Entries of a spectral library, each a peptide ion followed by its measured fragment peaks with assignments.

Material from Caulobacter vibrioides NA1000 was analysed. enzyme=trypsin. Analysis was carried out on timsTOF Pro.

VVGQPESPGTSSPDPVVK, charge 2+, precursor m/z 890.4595
(227.1011, 2) (int PE)
(228.1667, 2) (a3)
(256.1596, 2)
(273.1932, 3)
(274.1928, 2)
(285.1502, 2)
(295.1392, 2)
(300.1196, 2) (int SPD)
(311.1321, 2)
(313.1521, 3)
(314.1393, 3)
(343.1564, 2)
(356.2289, 9) (a4)
(360.1804, 2)
(365.1836, 2)
(367.1988, 2) (b4-NH3)
(384.2234, 35) (b4)
(385.2027, 2)
(396.1640, 2)
(409.1956, 3)
(442.2993, 12) (y4)
(511.2497, 2)
(523.2333, 2)
(534.2885, 2)
(539.3224, 2) (y5-H2O)
(570.2181, 2)
(575.7905, 2)
(583.6450, 2)
(610.3122, 2) (b6)
(654.3728, 2) (y6)
(663.3203, 2)
(679.3337, 4) (b7-H2O)
(697.3572, 14) (b7)
(698.8134, 2)
(741.4117, 7) (y7)
(762.8839, 4) (y15 2+)
(767.3236, 2)
(767.8735, 3)
(791.8884, 4)
(792.3961, 7)
(828.4415, 5) (y8)
(829.4136, 2)
(832.9335, 2)
(866.8969, 2)
(873.9611, 2)
(892.8964, 2)
(907.8644, 2)
(920.3626, 3)
(924.2032, 2)
(929.4920, 3) (y9)
(929.8589, 2)
(931.3640, 2)
(955.3849, 2)
(955.4061, 2)
(986.5181, 2) (y10)
(987.5114, 3)
(1001.8783, 2)
(1045.0038, 2)
(1049.8624, 2)
(1083.5741, 15) (y11)
(1170.6025, 18) (y12)
(1396.6985, 44) (y14)
(1680.8291, 4) (y17)
(1779.9111, 100) (precursor)
Match confidence: near certain, 99%